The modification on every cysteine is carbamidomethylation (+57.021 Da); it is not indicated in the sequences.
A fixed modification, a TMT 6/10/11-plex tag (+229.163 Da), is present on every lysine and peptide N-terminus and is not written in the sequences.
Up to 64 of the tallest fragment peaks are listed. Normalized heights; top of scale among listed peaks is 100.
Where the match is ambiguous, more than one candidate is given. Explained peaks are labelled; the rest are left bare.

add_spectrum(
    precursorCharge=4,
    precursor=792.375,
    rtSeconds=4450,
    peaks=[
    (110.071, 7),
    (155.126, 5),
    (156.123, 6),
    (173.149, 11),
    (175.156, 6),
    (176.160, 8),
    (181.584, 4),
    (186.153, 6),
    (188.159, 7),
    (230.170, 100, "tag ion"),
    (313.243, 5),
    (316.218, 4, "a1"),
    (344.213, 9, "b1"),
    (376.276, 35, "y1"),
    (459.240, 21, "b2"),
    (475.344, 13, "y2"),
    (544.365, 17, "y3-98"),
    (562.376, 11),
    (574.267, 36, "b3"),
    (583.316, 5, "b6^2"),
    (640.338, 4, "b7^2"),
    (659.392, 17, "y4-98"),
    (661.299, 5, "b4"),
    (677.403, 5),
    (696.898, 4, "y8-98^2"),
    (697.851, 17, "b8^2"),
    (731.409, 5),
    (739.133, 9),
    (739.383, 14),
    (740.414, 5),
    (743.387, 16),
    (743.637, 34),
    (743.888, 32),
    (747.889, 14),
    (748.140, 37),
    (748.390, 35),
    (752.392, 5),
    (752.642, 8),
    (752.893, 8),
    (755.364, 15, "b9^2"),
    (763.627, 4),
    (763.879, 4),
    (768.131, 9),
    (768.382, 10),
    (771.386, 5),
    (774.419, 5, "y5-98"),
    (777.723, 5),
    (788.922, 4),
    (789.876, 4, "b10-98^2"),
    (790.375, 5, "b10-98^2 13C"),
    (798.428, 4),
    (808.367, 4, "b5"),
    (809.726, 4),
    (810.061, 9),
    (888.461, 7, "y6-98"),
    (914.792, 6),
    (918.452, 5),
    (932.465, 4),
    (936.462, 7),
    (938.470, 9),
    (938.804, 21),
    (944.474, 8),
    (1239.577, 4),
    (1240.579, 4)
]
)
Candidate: NDDSFKNDDS(ph)FKNDDS(ph)VK (confidence 0.99)
Mods: phosphorylation on S10 and phosphorylation on S16; Share of listed intensity explained: 43%; Backbone bonds with an ion: 11 of 17; Protein's organism: Plasmodium falciparum; Observed mass: 3165.471 Da; Residues the ladder does not order: S10-S16

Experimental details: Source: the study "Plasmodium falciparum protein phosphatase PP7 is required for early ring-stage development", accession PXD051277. Taxon: Plasmodium falciparum 3D7. The sample: strain: 3D7 DiCre PP7-HA:loxP; material: schizonts (saponin-lysed parasite pellet); medium: RPMI 1640 with Albumax II in human erythrocytes; extract: SMOAC phosphopeptide enrichment, basic reversed-phase fractionation; tmt channels: vehicle (DMSO) vs rapamycin-induced PP7 disruption, 5 each; fraction: fraction 4. The protease used was trypsin. Measured on Orbitrap Eclipse (HCD).